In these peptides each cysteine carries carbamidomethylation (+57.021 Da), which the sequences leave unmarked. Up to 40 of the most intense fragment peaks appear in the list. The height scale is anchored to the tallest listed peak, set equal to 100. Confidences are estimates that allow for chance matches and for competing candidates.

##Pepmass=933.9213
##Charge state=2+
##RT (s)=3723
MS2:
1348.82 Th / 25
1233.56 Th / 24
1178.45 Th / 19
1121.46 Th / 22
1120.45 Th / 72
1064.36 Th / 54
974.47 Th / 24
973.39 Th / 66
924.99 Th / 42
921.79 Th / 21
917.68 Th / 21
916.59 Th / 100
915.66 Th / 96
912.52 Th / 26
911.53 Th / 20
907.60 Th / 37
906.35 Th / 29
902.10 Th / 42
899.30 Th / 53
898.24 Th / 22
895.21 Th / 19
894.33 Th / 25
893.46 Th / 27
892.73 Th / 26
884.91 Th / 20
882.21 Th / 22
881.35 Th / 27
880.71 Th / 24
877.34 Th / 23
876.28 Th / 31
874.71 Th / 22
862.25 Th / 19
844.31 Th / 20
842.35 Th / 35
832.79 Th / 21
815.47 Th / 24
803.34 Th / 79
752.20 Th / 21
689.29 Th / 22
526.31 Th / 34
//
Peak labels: {"y4": 526.31, "y5 +Y": 689.29, "y6 +N": 803.34, "y7 +L": 916.59, "y8 +G": 973.39, "y9 +M(+15.99)": 1120.45, "y10 +I": 1233.56, "y14++": 842.35, "b10": 1064.36, "b11 +N": 1178.45, "y14-H2O++": 832.79, "b8-H2O": 876.28, "parent-H2O++": 924.99, "y7 isotope": 917.68, "y8 isotope": 974.47, "y9 isotope": 1121.46}
Rank 1: LASSCDIM(+15.99)GLNYYTSR [99%]
Chemical formula: C78H123N21O28S2 | Calculated mass: 1865.8288 Da | Precursor mass error: -0.4 ppm | Intensity explained: 49% | Bond coverage: 8 of 15 | Neutral mass: 1865.828 Da | Residues whose order the peaks leave open: L1-A2, S3-D6, Y13-R16

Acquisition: The proteins were cleaved with trypsin. Fragmentation: CID. MS2 resolution: low (0.5 m/z tolerance).